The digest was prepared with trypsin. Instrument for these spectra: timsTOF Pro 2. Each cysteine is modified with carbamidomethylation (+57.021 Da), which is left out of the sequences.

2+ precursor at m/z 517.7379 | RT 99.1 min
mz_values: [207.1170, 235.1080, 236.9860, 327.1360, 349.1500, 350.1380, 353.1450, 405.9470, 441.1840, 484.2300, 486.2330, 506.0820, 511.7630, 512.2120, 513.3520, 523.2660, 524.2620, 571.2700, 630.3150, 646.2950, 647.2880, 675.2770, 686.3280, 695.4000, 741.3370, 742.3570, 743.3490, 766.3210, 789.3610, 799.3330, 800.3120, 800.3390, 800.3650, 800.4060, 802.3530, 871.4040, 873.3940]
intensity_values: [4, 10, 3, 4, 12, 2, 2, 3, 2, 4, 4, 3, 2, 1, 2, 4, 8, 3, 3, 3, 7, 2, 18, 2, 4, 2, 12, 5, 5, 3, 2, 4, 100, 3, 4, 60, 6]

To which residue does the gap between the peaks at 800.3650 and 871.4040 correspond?
The match is alanine (A): gap 71.0390, residue mass 71.0371.

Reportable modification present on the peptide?
Yes, list oxidation on M8.

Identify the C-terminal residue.
Lysine [K].

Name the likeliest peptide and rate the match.
#1 YAGPHSQM[Oxidation]K (confidence 0.98)

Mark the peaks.
mz,ion
646.2950,y5
743.3490,y6
800.3650,y7
871.4040,y8
235.1080,b2
741.3370,b7

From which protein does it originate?
Chromo domain-containing protein LHP1 (LHP1, Q946J8), residues 172 to 180; it is shared, with other genes numbering 4.

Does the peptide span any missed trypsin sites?
It has none.

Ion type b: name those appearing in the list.
b2 and b7.

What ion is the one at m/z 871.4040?
That peak, m/z 871.4040, is y8: the last 8 residues (AGPHSQMK), charge 1+.